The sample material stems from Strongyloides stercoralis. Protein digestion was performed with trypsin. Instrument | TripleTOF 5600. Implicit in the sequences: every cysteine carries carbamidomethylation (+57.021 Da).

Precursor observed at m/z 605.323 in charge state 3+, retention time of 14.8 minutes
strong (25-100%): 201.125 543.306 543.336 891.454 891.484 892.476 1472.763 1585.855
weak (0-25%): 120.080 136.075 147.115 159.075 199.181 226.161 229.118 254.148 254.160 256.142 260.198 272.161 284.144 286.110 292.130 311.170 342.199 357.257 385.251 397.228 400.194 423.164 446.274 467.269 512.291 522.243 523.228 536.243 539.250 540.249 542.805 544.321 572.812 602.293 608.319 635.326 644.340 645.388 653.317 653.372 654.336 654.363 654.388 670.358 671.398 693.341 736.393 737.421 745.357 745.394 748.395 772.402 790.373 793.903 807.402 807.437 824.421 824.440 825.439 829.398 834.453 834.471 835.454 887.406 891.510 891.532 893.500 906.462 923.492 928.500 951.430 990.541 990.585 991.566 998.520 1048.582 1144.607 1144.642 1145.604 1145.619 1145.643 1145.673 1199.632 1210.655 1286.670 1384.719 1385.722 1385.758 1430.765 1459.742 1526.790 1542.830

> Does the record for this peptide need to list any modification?
No modifications to list.

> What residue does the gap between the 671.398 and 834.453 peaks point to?
The interval measures 163.055 and matches tyrosine (Y), residue mass 163.063.

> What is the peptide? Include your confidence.
1. GTIIGNNPGVGYQPWIK, firm

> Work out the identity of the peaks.
147.115 (y1+), 260.198 (y2+), 446.274 (y3+), 543.336 (y4+), 671.398 (y5+), 834.453 (y6+), 891.484 (y7+), 990.541 (y8+), 1144.607 (y10+), 572.812 (y10++), 1542.830 (y14+), 159.075 (b2+), 272.161 (b3+), 385.251 (b4+), 670.358 (b7+), 824.421 (b9+), 923.492 (b10+), 654.363 (y5-NH3+), 254.148 (b3-H2O+), 653.317 (b7-NH3+), 807.402 (b9-NH3+), 906.462 (b10-NH3+), 311.170 (int PGVG), 602.293 (int PGVGYQ), 136.075 (immonium Y)

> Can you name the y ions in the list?
y1, y2, y3, y4, y5, y6, y7, y8, y10 and y14.

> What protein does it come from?
Sodium/potassium-transporting ATPase subunit beta (A0A913I1V7), residues 107 to 123 (not unique: other genes encoding it, 1).

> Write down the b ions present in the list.
b2, b3, b4, b7, b9 and b10.

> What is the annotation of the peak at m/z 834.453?
The peak at m/z 834.453 comes from y6+, that is, the last 6 residues (YQPWIK), charge 1+.